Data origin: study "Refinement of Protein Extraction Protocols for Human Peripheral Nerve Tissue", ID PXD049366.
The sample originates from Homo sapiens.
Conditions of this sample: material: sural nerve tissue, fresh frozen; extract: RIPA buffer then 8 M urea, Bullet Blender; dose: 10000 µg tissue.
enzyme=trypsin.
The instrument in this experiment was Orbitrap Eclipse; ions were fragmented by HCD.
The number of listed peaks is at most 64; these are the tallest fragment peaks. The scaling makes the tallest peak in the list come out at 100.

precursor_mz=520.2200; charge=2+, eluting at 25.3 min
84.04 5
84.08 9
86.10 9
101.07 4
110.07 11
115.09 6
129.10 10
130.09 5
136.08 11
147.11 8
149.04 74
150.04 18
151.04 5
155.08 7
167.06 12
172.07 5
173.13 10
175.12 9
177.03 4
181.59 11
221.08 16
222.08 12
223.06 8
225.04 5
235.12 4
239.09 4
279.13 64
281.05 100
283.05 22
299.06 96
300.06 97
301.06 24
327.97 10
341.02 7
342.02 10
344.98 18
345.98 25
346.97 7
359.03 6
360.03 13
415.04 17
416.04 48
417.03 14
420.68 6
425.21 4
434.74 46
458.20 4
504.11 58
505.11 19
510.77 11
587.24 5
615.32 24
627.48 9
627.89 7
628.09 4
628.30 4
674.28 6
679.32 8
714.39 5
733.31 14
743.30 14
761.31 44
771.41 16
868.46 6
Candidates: {"ADRDESSPY": "60%"}
Precursor neutral mass: 1038.425 Da
What each peak is: y2 (279.13) | b4 (458.20) | b5 (587.24) | b6 (674.28) | b7 (761.31) | b7-18 (743.30) | b8-18(2+) (420.68) | a7 (733.31) | Imm-E-18 (84.04) | Imm-Y (136.08)